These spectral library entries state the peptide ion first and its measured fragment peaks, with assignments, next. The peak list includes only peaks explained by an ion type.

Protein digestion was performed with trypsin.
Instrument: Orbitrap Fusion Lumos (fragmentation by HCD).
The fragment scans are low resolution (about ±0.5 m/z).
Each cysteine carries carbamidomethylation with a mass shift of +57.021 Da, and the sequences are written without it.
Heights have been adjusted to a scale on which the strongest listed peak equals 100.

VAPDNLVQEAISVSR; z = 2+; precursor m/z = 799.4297
[244.19,16] "y2-H2O"
[262.21,14] "y2"
[343.20,15] "y3-H2O"
[383.14,18] "b4"
[448.32,20] "y4"
[561.31,31] "y5"
[593.35,21] "b6-NH3"
[632.39,21] "y6"
[714.56,34] "y13++"
[750.17,18] "y14++"
[761.44,35] "y7"
[762.40,14] "y7 13C"
[790.58,26] "prec-H2O++"
[889.63,100] "y8"
[890.63,46] "y8 13C"
[988.56,69] "y9"
[989.57,25] "y9 13C"
[1037.51,15] "b10"
[1101.71,29] "y10"
[1215.72,15] "y11"
[1427.82,14] "y13"
[1428.76,15] "y13 13C"
Posterior probability: 0.99

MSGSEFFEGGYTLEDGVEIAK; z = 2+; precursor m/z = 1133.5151
[218.23,22] "y2"
[276.04,9] "b3"
[331.17,15] "y3"
[345.13,11] "b4-H2O"
[363.17,9] "b4"
[460.31,33] "y4"
[461.35,11] "y4 13C"
[474.25,29] "b5-H2O"
[492.16,11] "b5"
[611.27,12] "a6"
[616.42,67] "y6"
[617.49,21] "y6 13C"
[621.27,17] "b6-H2O"
[639.24,15] "b6"
[731.40,37] "y7"
[732.36,17] "y7 13C"
[758.40,16] "a7"
[768.41,27] "b7-H2O"
[860.49,40] "y8"
[861.40,15] "y8 13C"
[972.44,9] "b9"
[973.59,30] "y9"
[974.50,15] "y9 13C"
[1074.70,31] "y10"
[1075.56,12] "y10 13C"
[1237.64,20] "y11"
[1294.72,45] "y12"
[1295.78,21] "y12 13C"
[1351.72,100] "y13"
[1352.74,59] "y13 13C"
[1462.72,20] "y14-H2O"
[1480.77,46] "y14"
[1481.90,37] "y14 13C"
[1627.90,56] "y15"
[1628.88,49] "y15 13C"
[1774.92,27] "y16"
[1775.99,25] "y16 13C"
Posterior probability: 0.99

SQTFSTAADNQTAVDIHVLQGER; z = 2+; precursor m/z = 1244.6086
[175.05,14] "y1"
[216.11,23] "b2"
[299.15,16] "b3-H2O"
[317.16,31] "b3"
[361.15,35] "y3"
[362.16,7] "y3 13C"
[446.22,19] "b4-H2O"
[464.17,12] "b4"
[471.19,7] "y4-H2O"
[472.19,15] "y4-NH3"
[489.30,37] "y4"
[490.25,15] "y4 13C"
[533.27,8] "b5-H2O"
[602.39,80] "y5"
[603.31,26] "y5 13C"
[669.29,8] "y12++"
[701.48,52] "y6"
[702.44,16] "y6 13C"
[705.34,10] "b7-H2O"
[723.38,9] "b7"
[777.32,10] "b8-NH3"
[790.64,12] "y14++"
[838.52,100] "y7"
[839.51,43] "y7 13C"
[909.42,9] "b9"
[919.35,20] "y17++"
[951.60,96] "y8"
[952.59,45] "y8 13C"
[969.89,12] "y18++"
[1013.16,18] "y19++"
[1066.58,97] "y9"
[1067.64,48] "y9 13C"
[1086.72,20] "y20++"
[1137.17,23] "y21++"
[1151.59,9] "b11"
[1165.71,44] "y10"
[1166.68,21] "y10 13C"
[1218.78,15] "y11-H2O"
[1337.73,70] "y12"
[1338.79,42] "y12 13C"
[1448.78,16] "y13-NH3"
[1449.79,7] "y13-NH3 13C"
[1465.78,29] "y13"
[1466.79,17] "y13 13C"
[1537.87,8] "b15"
[1562.81,9] "y14-NH3"
[1579.93,66] "y14"
[1580.90,42] "y14 13C"
[1677.89,14] "y15-NH3"
[1678.88,11] "y15-NH3 13C"
[1694.93,62] "y15"
[1695.91,47] "y15 13C"
[1748.98,11] "y16-NH3"
[1765.89,71] "y16"
[1766.99,85] "y16 13C"
[1787.94,16] "b17"
[1788.92,18] "b17 13C"
[1837.00,52] "y17"
[1838.00,38] "y17 13C"
[1887.03,16] "b18"
[1887.96,10] "b18 13C"
[1937.99,17] "y18"
Posterior probability: 0.99

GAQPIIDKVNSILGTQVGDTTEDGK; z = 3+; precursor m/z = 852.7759
[204.10,17] "y2"
[257.12,15] "b3"
[319.19,12] "y3"
[448.24,13] "y4"
[467.25,8] "b5"
[549.28,13] "y5"
[562.35,13] "b6-H2O or b11++"
[580.29,9] "b6"
[619.25,14] "b12++"
[650.32,30] "y6"
[651.23,9] "y6 13C"
[666.44,13] "b13-H2O++"
[765.40,18] "y7"
[766.39,7] "y7 13C"
[822.39,100] "y8"
[823.39,36] "y8 13C"
[867.53,14] "y17++"
[921.45,51] "y9"
[922.42,26] "y9 13C"
[1032.47,16] "y10-NH3"
[1033.46,10] "y10-NH3 13C"
[1049.55,21] "y10"
[1050.46,8] "y10 13C"
[1105.70,9] "b11-H2O"
[1123.62,10] "b11"
[1124.63,8] "b11 13C"
[1150.86,56] "y22++"
[1189.54,19] "y12-H2O"
[1190.48,12] "y12-H2O 13C"
[1207.51,58] "y12"
[1208.55,35] "y12 13C"
[1236.66,6] "b12"
[1320.70,29] "y13"
[1321.65,18] "y13 13C"
[1634.85,8] "y16"
Posterior probability: 0.99